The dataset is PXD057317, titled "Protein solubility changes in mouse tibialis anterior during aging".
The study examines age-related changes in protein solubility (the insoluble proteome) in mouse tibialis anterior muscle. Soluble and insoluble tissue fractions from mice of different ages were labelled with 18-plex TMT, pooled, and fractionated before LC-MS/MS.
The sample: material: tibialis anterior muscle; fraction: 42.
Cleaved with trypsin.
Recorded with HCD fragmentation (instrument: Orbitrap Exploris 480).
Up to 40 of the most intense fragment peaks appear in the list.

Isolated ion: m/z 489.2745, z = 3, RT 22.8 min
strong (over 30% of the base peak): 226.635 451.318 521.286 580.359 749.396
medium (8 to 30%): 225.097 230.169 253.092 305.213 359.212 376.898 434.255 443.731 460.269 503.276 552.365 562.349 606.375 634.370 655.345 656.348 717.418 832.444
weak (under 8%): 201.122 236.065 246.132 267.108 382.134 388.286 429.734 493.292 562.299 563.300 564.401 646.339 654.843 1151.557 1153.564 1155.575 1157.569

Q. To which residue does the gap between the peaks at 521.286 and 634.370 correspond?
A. The spacing of 113.084 matches leucine or isoleucine (L/I), whose residue mass is 113.084.

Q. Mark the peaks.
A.
m/z 451.318: y1
m/z 580.359: y2
m/z 717.418: y3
m/z 359.212: y3 2+
m/z 832.444: y4
m/z 434.255: b1
m/z 521.286: b2
m/z 634.370: b3
m/z 749.396: b4
m/z 443.731: b5 2+
m/z 562.349: y2-H2O
m/z 503.276: b2-H2O
m/z 493.292: a2
m/z 606.375: a3
m/z 201.122: internal-SI
m/z 225.097: internal-DH-CO
m/z 253.092: internal-DH
m/z 267.108: internal-HE
m/z 382.134: internal-DHE
m/z 305.213: whole tag

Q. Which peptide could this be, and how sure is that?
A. (tmtpro)-ESIDHEK(tmtpro)
Estimated confidence: very strong, 99%

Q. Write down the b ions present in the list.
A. b1, b2, b3, b4 and b5.